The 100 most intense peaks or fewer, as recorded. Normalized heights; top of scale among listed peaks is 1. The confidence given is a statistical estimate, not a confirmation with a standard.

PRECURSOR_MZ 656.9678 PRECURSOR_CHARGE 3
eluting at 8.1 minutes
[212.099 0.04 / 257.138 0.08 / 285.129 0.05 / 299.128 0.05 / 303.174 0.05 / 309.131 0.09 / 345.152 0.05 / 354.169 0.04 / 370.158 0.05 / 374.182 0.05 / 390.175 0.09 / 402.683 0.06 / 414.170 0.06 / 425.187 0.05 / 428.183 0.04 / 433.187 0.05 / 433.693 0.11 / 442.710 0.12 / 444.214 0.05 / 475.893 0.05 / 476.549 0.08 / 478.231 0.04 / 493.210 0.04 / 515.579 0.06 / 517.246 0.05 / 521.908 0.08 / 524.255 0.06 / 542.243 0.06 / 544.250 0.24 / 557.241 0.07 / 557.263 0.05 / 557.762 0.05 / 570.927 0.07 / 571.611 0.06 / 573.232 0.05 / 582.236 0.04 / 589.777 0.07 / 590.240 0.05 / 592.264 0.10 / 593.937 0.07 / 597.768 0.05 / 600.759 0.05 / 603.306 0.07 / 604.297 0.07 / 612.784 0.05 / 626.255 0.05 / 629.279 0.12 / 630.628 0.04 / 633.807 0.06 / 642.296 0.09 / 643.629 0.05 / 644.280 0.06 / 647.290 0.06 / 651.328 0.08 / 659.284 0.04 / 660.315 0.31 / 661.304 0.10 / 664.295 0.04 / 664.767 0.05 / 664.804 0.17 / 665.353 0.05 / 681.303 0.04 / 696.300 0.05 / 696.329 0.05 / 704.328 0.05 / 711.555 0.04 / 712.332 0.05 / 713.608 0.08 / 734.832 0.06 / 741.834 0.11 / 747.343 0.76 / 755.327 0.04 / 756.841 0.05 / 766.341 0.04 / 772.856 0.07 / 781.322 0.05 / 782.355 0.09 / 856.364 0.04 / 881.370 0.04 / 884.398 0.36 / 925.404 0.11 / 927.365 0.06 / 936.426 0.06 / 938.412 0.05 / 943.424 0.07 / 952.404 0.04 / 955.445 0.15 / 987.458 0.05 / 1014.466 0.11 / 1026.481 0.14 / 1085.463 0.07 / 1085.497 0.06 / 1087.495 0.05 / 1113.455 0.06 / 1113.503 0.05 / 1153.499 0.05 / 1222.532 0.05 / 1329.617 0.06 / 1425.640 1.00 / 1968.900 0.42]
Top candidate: [+57.0215]-TTFHPAGSSAAHSGHYQR
ID confidence: 0.45
Competing matches: TTFH[+57.0215]PAGSSAAHSGHYQR - 0.25; something unlisted - 0.30
Measured neutral mass: 1967.882 Da
Fragment matches (first sequence): y_2 = 303.174; y_6 2+ = 374.182; y_7 2+ = 442.710; y_8 2+ = 478.231; b_4 = 544.250; y_10 2+ = 557.263; y_10 2+ 13C = 557.762; y_11-NH3 2+ = 592.264; y_4 = 603.306; y_12 2+ = 629.279; y_5 = 660.315; y_13 2+ = 664.804; y_14-H2O 2+ = 704.328; b_6 = 712.332; y_6 = 747.343; y_15-H2O 2+ = 772.856; y_7 = 884.398; b_9-H2O = 925.404; y_8-NH3 = 938.412; b_9 = 943.424; y_8 = 955.445; b_10 = 1014.466; y_9 = 1026.481; b_11 = 1085.497; y_10 = 1113.503; b_12 = 1222.532; y_14 = 1425.640; precursor = 1968.900

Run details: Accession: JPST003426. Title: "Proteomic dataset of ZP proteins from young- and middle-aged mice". Material from Mus musculus was analysed. Peptides were generated by digestion with trypsin.